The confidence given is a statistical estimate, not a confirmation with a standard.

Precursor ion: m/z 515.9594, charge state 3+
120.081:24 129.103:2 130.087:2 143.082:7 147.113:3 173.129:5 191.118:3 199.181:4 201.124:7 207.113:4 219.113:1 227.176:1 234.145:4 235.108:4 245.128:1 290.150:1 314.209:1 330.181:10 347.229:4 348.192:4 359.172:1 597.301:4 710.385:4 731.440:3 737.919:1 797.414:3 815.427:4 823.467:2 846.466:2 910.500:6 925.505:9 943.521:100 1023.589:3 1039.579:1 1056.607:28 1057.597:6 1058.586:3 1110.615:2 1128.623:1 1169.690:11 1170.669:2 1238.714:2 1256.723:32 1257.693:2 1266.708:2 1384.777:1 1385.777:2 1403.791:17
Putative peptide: AAFSIIPDRLDLSK
Reliability: very high, 99%
Mods: none
Elemental formula: C70H116N18O21
Precursor mass error: +0.1 ppm
Matched intensity: 91%
Cleavages seen: 11 of 13
Fragment ions: 120.081 imm(F); 129.103 y1-H2O; 130.087 y1-NH3; 143.082 b2; 147.113 y1; 173.129 internal SI-CO; 191.118 internal AF-CO; 199.181 internal II-CO; 201.124 internal SI; 207.113 internal FS-CO; 219.113 internal AF; 227.176 internal II; 234.145 y2; 235.108 internal FS; 290.150 b3; 314.209 internal SII; 330.181 internal FSI-H2O; 347.229 y3; 348.192 internal FSI; 359.172 b4-H2O; 597.301 internal PDRLD; 710.385 internal PDRLDL; 731.440 y6; 737.919 y13++; 797.414 b8-H2O; 815.427 b8; 846.466 y7; 925.505 y8-H2O; 943.521 y8; 1039.579 y9-NH3; 1056.607 y9; 1169.690 y10; 1238.714 y11-H2O; 1256.723 y11; 1385.777 y12-H2O; 1403.791 y12

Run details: Species listed for the study: Spodoptera frugiperda and Trichoplusia ni. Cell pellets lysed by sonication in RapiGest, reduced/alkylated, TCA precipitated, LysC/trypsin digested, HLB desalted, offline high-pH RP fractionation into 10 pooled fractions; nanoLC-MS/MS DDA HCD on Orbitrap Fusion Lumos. The protein sample was treated with trypsin for digestion. These are deconvoluted peaks, so an ion of higher charge, the precursor included, can appear at its 1+ m/z.